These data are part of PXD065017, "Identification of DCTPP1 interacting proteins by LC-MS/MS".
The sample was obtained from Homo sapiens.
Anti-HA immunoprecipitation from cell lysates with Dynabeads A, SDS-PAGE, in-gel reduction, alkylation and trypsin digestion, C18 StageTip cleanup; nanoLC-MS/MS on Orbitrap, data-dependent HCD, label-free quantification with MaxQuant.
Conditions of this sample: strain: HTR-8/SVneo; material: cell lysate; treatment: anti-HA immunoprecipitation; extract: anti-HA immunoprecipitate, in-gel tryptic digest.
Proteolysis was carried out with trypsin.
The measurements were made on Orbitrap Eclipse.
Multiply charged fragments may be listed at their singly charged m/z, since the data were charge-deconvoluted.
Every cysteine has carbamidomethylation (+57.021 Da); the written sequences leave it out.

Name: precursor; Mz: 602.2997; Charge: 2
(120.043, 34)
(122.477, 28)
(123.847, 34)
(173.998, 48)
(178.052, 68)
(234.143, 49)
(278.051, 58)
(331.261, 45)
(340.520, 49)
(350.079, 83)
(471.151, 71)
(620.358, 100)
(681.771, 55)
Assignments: 234.143 = y2, 471.151 = b4, 620.358 = y6
Assignment: (pyro)-QPM(ox)DLSSVISK
Match confidence: 90%
Modifications: cyclisation to pyroglutamate on the N-terminus and oxidation on M3
Molecular formula: C51H86N12O19S
Calculated mass: 1202.5853 Da
Precursor mass error: -0.4 ppm
Explained intensity: 30%
Bond coverage: 3 of 10
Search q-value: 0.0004